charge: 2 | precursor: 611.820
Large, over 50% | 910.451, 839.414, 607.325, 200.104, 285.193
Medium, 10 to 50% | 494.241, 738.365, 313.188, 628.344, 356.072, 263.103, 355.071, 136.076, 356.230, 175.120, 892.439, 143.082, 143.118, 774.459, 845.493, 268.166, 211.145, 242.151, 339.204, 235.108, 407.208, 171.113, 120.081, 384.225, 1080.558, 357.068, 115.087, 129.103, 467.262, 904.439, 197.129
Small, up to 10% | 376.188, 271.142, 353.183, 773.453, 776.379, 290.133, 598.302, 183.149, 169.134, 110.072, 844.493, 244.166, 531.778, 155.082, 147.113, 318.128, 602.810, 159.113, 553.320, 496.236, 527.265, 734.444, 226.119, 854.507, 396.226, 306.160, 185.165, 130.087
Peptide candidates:
1. AAGLATMISTMR: firm
Modifications: none; Molecular formula: C50H91N15O16S2; Bond coverage: 10 of 11; Observed mass: 1221.625 Da; Residues whose order the peaks leave open: none
Peak annotations: y8+ (910.451); y7+ (839.414); y5+ (607.325); b3+ (200.104); a4+ (285.193); y4+ (494.241); y6+ (738.365); b4+ (313.188); a5+ (356.230); y1+ (175.120); y8-H2O+ (892.439); b2+ (143.082); int. GL-CO (143.118); int. AGL (242.151); y3+ (407.208); int. GL (171.113); b5+ (384.225); y10+ (1080.558); a2+ (115.087); b6-H2O+ (467.262); b7-H2O+ (598.302); y10-H2O++ (531.778); parent-H2O++ (602.810); y2+ (306.160)

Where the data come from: Biological source: Homo sapiens. Proteins were cut into peptides with trypsin. MS2 fragmentation method: HCD.